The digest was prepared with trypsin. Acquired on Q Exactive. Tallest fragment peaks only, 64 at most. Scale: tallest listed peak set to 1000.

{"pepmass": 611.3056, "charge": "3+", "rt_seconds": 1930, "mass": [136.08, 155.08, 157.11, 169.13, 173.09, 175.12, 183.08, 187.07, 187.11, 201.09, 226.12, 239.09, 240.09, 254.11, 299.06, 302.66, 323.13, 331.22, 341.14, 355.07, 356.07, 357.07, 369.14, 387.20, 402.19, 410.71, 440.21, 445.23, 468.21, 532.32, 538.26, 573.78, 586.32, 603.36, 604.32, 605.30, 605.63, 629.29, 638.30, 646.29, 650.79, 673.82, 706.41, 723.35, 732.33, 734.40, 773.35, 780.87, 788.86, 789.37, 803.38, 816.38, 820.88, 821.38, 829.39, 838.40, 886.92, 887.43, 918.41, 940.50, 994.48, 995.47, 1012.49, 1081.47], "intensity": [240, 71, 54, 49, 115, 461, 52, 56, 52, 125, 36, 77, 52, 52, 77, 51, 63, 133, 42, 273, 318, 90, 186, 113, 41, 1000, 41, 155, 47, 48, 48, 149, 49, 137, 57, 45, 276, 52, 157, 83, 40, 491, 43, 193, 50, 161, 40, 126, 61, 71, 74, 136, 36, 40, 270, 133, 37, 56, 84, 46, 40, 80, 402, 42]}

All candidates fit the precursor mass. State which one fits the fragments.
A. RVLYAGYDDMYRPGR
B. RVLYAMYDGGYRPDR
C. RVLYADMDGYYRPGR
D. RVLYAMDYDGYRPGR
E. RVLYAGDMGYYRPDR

The answer is RVLYAMYDGGYRPDR, option B.

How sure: 90%
Ions assigned:
y7(2+) 410.71
y1 175.12
b8 1012.49
precursor-17(3+) 605.63
b14(2+) 829.39
imm. Y 136.08
b12(2+) 723.35
b6 734.40
b5 603.36
y14(2+) 838.40
y3 387.20
y8-17 918.41
b8-17 995.47
y7-17 803.38
y13(2+)+i 789.37
y13(2+) 788.86
y1-18 157.11
y12(2+) 732.33
b4 532.32
precursor-18(3+) 605.30
a6 706.41
y9-17 1081.47
y7-17(2+) 402.19
y11(2+) 650.79
b14-17(2+)+i 821.38
b8-18 994.48
b14-17(2+) 820.88